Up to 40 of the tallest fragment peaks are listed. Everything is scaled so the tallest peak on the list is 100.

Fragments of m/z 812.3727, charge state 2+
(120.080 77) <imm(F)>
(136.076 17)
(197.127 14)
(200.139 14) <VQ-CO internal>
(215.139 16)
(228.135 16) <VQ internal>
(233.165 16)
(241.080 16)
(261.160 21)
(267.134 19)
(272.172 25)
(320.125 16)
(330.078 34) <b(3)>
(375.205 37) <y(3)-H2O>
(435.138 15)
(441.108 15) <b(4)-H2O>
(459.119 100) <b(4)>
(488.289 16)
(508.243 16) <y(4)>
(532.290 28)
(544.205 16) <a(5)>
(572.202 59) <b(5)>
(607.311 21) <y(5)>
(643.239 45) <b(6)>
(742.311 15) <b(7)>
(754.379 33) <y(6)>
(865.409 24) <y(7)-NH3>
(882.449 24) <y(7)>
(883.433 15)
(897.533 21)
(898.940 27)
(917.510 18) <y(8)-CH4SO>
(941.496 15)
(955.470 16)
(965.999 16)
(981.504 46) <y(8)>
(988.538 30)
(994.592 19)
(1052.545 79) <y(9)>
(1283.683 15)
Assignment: C(pyrocam)GEEIAVQFVDM(ox)VK
Probability correct: 70%
Lower-ranked matches: n/a
Neutral mass: 1622.731 Da

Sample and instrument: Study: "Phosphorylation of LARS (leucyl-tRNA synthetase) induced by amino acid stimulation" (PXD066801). Species sampled: Homo sapiens. The study asks which post-translational modifications leucyl-tRNA synthetase (LARS) acquires when cells are stimulated with amino acids, linked to its lysosomal, mTORC1-activating role. FLAG-tagged LARS expressed in HEK293T cells was affinity-purified after 24 h amino acid starvation or after 1 h amino acid restimulation, and the LARS gel band was analysed for phosphorylation. Sample details: strain: HEK293T; material: cells; genotype: overexpression of FLAG-tagged LARS; extract: anti-FLAG affinity purification, in-gel digest of LARS band. The digest was prepared with trypsin. Instrument | Orbitrap Eclipse.